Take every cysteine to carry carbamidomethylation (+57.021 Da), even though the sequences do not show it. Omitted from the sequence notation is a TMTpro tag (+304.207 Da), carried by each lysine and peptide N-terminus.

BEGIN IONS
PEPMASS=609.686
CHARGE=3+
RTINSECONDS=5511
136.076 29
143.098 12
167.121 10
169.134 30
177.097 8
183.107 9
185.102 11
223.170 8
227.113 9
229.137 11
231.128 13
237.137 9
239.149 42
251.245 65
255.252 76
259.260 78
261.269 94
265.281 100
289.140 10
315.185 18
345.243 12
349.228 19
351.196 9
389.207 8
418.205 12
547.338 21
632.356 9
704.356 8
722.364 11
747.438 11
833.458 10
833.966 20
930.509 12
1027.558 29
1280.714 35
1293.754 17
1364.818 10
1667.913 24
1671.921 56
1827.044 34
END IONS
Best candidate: LEPRPPVAEVPYR
How sure: 90%
Modifications: only the fixed ones; Elemental formula: C78[13C]7H136N20[15N]2O22; Bonds covered: 5 of 12; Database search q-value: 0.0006; Observed mass: 1826.036 Da
Fragment assignments: 136.08 (immonium Y), 418.21 (y3-NH3), 547.34 (b2), 632.36 (y11-NH3 2+), 833.46 (y7), 930.51 (y8), 1027.56 (y9), 1280.71 (y11), 1293.75 (b9), 1827.04 (precursor)

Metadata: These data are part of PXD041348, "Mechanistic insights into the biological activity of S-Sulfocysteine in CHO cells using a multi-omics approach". The biological source of the sample is Cricetulus griseus. Sample conditions: run type: fraction series; strain: CHO-K1 GS; material: cells; extract: tryptic peptides, high pH reversed-phase fraction; fraction: fraction 2. The proteins underwent trypsin digestion. MS instrument: timsTOF Pro.